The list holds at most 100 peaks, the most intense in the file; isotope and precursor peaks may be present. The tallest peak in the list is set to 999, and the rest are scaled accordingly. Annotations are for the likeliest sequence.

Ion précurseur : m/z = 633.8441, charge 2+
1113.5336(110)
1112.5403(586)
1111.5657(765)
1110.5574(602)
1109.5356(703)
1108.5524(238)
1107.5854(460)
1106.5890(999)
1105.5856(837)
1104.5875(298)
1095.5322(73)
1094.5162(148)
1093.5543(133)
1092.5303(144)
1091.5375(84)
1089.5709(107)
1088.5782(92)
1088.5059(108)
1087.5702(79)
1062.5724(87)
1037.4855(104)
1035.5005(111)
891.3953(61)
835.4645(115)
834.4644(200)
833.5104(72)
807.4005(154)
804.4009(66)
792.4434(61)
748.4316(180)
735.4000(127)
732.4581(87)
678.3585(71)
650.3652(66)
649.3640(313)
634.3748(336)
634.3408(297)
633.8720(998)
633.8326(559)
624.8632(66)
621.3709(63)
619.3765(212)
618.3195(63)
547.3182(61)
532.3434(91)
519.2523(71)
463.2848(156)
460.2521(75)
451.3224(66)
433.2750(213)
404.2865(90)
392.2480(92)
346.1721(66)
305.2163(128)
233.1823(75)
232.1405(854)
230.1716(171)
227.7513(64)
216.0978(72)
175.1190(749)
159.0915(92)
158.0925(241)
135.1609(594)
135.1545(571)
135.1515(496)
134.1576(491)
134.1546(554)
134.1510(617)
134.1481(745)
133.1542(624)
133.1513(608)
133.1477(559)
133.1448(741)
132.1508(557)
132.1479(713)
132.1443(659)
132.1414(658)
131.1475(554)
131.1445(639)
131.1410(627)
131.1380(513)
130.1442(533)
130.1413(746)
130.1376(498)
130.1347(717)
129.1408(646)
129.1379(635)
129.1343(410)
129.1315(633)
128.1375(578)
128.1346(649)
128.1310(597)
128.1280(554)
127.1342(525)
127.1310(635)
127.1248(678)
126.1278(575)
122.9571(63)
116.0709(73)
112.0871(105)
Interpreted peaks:
175.1190 → y1+ +R
519.2523 → y4+ +SQE
618.3195 → y5+ +V
804.4009 → y6+ +W
392.2480 → b1+ +[+304.2071]-S
463.2848 → b2+ +A
649.3640 → b3+ +W
748.4316 → b4+ +V
158.0925 → y1-NH3+
621.3709 → a3+
112.0871 → Imm-R-NH3
159.0915 → Imm-W
305.2163 → tag ion
126.1278 → reporter
127.1248 → reporter
127.1310 → reporter
127.1342 → reporter
128.1280 → reporter
128.1310 → reporter
128.1346 → reporter
128.1375 → reporter
129.1315 → reporter
129.1343 → reporter
129.1379 → reporter
129.1408 → reporter
130.1347 → reporter
130.1376 → reporter
130.1413 → reporter
130.1442 → reporter
131.1380 → reporter
131.1410 → reporter
131.1445 → reporter
131.1475 → reporter
132.1414 → reporter
132.1443 → reporter
132.1479 → reporter
132.1508 → reporter
133.1448 → reporter
133.1477 → reporter
133.1513 → reporter
133.1542 → reporter
134.1481 → reporter
134.1510 → reporter
134.1546 → reporter
134.1576 → reporter
135.1515 → reporter
135.1545 → reporter
135.1609 → reporter
650.3652 → b3+ isotope
Top candidate: [+304.2071]-SAWVSQER
How sure: 0.99
PTMs: a TMTpro tag on the N-terminus; Formula: C49[13C]7H88N14[15N]2O17; Error: +3.8 ppm; Bond coverage: 5 of 7; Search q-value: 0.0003; From protein: Junction-mediating and -regulatory protein (JMY, Q8N9B5); Position in protein: 669-676; Organism: Homo sapiens; Measured neutral mass: 1265.674 Da; Order not shown by the fragments: S5-E7

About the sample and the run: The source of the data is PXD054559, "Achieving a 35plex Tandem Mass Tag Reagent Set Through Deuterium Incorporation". The sample was taken from Homo sapiens. The sample: material: cells. Protease used: trypsin. The peptide ions were fragmented by HCD.